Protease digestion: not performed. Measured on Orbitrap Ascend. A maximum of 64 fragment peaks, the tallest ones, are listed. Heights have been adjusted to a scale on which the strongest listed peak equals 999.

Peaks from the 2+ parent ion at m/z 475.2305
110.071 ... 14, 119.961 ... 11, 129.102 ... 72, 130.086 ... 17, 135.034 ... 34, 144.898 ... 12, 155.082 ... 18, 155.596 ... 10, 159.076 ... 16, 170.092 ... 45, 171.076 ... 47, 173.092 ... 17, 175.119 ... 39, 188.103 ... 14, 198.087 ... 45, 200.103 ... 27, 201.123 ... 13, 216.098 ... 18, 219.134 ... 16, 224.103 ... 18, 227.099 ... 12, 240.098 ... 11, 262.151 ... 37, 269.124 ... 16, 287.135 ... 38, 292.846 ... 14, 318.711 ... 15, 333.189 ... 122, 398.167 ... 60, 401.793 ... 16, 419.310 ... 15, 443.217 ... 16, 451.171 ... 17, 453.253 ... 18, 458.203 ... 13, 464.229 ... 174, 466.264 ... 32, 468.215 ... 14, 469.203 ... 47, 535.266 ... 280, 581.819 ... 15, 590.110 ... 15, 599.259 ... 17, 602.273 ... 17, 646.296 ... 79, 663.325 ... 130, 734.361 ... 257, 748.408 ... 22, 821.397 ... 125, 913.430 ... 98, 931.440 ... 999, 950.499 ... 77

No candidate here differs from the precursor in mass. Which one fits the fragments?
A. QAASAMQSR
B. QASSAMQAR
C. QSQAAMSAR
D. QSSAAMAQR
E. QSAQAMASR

Option E, QSAQAMASR.

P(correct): 0.99
Peak identities: 175.119 = y1, 262.151 = y2, 333.189 = y3, 464.229 = y4, 535.266 = y5, 663.325 = y6, 734.361 = y7, 821.397 = y8, 216.098 = b2, 287.135 = b3, 224.103 = y4-NH3 2+, 646.296 = y6-NH3, 198.087 = b2-H2O, 269.124 = b3-H2O, 398.167 = b4-NH3, 469.203 = b5-NH3, 599.259 = b6-H2O, 188.103 = a2, 159.076 = int. SA, 200.103 = int. AQ